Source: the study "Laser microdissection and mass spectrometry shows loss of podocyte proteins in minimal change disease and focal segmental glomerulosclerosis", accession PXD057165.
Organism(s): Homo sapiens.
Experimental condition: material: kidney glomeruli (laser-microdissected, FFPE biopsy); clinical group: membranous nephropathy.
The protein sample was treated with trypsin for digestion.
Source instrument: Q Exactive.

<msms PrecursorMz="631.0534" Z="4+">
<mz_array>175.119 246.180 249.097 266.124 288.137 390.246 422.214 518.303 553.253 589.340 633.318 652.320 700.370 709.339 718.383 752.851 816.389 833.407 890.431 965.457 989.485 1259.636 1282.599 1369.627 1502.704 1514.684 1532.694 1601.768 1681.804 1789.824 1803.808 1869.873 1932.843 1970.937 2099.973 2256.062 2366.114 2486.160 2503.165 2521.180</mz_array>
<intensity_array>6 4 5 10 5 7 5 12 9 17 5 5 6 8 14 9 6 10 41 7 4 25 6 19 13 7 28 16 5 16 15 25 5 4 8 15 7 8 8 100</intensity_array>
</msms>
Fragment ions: 2521.18 (precursor), 890.43 (y_8), 1532.69 (b_14), 1869.87 (y_17), 1369.63 (b_13), 589.34 (y_5), 1803.81 (b_17), 2256.06 (y_21), 718.38 (y_6), 518.30 (y_4), 266.12 (b_2), 833.41 (y_7), 553.25 (b_5), 2099.97 (y_19), 709.34 (b_7), 1514.68 (b_14-H2O), 2366.11 (y_22-H2O), 390.25 (y_3), 1282.60 (b_12), 175.12 (y_1), 816.39 (b_15 2+), 700.37 (y_6-H2O), 249.10 (b_2-NH3), 1681.80 (y_15), 288.14 (internal GVM), 422.21 (b_4), 1932.84 (b_18), 652.32 (b_6)
Interpretation: HQGVMVGMGQK(+14.02)DSYVGDEAQSKR (confidence 0.70) or HQGVMVGMGQKD(+14.02)SYVGDEAQSKR (confidence 0.15)
The fragments leave the site open.
Neutral mass: 2520.184 Da